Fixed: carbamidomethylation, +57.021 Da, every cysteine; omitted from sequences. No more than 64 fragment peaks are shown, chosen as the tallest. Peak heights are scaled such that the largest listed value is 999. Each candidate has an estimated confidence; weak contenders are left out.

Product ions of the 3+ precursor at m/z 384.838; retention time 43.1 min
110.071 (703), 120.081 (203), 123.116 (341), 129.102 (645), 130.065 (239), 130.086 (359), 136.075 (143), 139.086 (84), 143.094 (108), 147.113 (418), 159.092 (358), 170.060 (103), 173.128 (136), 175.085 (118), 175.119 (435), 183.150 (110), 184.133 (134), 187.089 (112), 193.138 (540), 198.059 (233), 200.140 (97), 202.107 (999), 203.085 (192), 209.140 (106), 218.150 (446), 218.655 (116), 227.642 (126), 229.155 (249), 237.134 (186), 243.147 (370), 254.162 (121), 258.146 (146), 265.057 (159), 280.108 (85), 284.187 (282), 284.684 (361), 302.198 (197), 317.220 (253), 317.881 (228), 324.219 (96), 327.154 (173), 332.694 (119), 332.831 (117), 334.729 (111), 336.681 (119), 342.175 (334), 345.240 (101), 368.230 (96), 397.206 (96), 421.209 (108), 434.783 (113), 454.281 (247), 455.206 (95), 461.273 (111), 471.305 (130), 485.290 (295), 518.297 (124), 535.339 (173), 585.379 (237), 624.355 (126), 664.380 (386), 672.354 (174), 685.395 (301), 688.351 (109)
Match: M[Oxidation]M[Oxidation]WSMHVAK [favoured, 65%]; M[Oxidation]MWSM[Oxidation]HVAK [outside chance, 20%]; MM[Oxidation]WSM[Oxidation]HVAK [outside chance, 10%]
The peaks do not settle the modification site.
Protein: Nebulin (Neb, A0A571BF58); Precursor neutral mass: 1151.492 Da
Ion assignments for the leading candidate: [(147.113, "y1"), (218.150, "y2"), (317.220, "y3"), (454.281, "y4"), (227.642, "y4(2+)"), (672.354, "y6"), (336.681, "y6(2+)"), (129.102, "y1-18"), (130.086, "y1-17"), (200.140, "y2-18"), (421.209, "y7-17(2+)"), (455.206, "internal SMHV"), (110.071, "imm(H)"), (159.092, "imm(W)")]

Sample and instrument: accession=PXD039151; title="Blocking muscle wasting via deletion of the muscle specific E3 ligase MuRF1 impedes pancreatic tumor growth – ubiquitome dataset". The sample derives from Mus musculus. Conditions of this sample: material: tibialis anterior muscle (pooled); extract: diGly (K-ε-GG) ubiquitin remnant peptide enrichment. Digestion protease: trypsin. Acquired on Orbitrap Fusion Lumos with HCD.